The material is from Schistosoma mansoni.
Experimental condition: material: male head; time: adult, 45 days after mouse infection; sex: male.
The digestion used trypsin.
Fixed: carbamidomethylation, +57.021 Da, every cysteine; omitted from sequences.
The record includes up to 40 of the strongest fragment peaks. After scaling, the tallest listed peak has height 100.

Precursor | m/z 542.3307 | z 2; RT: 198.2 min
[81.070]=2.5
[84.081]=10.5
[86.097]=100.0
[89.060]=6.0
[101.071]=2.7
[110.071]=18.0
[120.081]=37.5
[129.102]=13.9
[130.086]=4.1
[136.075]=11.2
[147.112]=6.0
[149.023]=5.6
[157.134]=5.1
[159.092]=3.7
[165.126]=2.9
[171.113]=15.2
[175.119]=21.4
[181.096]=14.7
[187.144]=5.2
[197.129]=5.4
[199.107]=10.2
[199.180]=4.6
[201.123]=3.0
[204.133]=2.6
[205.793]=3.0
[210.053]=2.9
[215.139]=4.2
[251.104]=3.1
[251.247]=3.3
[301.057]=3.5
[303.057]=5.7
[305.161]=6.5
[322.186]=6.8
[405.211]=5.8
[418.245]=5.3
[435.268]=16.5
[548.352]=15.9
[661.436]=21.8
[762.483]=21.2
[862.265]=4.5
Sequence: [-17.0265]-QLPTLILFR [confident]
Mods: cyclisation to pyroglutamate on the N-terminus
Formula: C53H86N12O12
Calculated mass: 1082.6488 Da
Intensity explained: 72%
Bond coverage: 5 of 8
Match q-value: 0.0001
Source protein: Protein disulfide-isomerase (G4VCI6)
Protein positions: 200-208
Measured neutral mass: 1082.647 Da
Order not fixed by the main ion series: Q1-T4
Peak annotations: y1 (175.119), y2 (322.186), y3 (435.268), y4 (548.352), y5 (661.436), b7 (762.483), y2-NH3 (305.161), y3-NH3 (418.245), b4-H2O (405.211), a2 (197.129), int(PT-CO) (171.113), int(PT-H2O) (181.096), int(TL-CO) (187.144), int(PT) (199.107), int(TL) (215.139), L/I immonium (86.097), Q immonium (101.071), F immonium (120.081)